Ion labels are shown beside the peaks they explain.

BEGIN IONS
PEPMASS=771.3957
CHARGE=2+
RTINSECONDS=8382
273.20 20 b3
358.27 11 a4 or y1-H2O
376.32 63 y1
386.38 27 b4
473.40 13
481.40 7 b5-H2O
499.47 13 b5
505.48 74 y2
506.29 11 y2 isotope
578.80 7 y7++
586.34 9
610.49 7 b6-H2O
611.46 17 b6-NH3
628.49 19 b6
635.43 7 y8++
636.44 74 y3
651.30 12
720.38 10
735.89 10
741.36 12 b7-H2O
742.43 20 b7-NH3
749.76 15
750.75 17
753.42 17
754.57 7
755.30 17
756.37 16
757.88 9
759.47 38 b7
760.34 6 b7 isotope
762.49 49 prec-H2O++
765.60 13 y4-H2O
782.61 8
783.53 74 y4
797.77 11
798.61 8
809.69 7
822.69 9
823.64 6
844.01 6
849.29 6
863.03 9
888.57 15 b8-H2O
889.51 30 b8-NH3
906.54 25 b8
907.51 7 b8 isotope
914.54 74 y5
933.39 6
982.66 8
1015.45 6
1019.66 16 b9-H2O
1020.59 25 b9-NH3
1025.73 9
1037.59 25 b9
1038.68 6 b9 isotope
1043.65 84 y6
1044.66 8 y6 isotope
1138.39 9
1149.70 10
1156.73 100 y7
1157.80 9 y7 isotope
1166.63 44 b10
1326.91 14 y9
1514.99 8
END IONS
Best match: NTGIIEMFMEK[+229.1629] (firm, 99%)
Theoretical neutral mass: 1540.7832 Da | Precursor error: -4.1 ppm | Share of listed intensity explained: 79% | Cleavages seen: 9 of 10 | Source protein: Myomesin-1 (Myom1, Q62234) | Organism: Mus musculus

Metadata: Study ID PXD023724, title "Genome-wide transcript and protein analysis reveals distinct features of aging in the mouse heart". The sample originates from Mus musculus. Cross-sectional aging study of hearts from genetically diverse Diversity Outbred mice at 6, 12 and 18 months of age, combining transcriptome and TMT proteome data to find age-related changes and genetic loci modulating them. Ten mice of mixed age and sex were labelled per TMT 10-plex batch, and each batch was fractionated. Experimental condition: strain: Diversity Outbred; material: heart; mixed in run: 10 mice of ages 6, 12 and 18 months, both sexes. Digestion enzyme: trypsin. Which instrument and fragmentation? Orbitrap Fusion and CID. Fragment m/z values are accurate only to about 0.5.